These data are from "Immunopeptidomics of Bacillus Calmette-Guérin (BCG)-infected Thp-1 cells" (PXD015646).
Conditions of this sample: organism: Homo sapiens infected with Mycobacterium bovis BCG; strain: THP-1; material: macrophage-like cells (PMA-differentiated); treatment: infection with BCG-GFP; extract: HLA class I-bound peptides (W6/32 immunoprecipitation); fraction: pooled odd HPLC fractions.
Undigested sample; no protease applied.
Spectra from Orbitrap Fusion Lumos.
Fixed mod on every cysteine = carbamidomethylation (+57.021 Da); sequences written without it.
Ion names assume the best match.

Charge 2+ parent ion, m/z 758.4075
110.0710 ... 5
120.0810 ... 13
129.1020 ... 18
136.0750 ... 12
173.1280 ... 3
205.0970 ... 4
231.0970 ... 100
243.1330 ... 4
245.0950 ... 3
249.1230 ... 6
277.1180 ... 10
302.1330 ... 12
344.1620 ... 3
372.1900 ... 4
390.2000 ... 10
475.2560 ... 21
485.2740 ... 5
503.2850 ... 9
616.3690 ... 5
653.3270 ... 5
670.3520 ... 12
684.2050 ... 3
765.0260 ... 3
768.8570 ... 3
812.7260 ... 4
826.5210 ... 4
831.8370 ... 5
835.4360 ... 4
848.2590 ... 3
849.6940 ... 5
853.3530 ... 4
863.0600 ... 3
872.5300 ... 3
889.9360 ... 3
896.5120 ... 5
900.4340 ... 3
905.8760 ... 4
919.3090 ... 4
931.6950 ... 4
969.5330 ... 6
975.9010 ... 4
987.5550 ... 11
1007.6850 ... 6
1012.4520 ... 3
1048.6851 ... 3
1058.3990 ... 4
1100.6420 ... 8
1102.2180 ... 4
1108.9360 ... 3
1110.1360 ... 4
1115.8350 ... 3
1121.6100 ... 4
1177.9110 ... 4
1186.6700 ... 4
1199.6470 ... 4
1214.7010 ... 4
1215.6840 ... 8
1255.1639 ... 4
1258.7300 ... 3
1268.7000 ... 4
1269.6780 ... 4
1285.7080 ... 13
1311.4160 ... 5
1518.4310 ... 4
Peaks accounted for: y2 +PD = 231.0970; y3 +A = 302.1330; y9 = 900.4340; b2 +EF = 277.1180; b3 +L = 390.2000; b4 +L = 503.2850; b5 +L = 616.3690; b8 +KGA = 872.5300; b9 +D = 987.5550; b10 +I = 1100.6420; b11 +N = 1214.7010; b12 +A = 1285.7080; b3-H2O = 372.1900; b4-H2O = 485.2740; b9-H2O = 969.5330; b12-NH3 = 1268.7000; a2 = 249.1230; immonium F = 120.0810
Proposed sequence: EFLLLKGADINAPD (almost certain)
Modifications: none
Elemental formula: C69H110N16O22
Mass error: +1.6 ppm
Source protein: Myotrophin (MTPN, P58546)
Position in protein: 52-65
Order taken from the database: E1-F2, K6-A8, P13-D14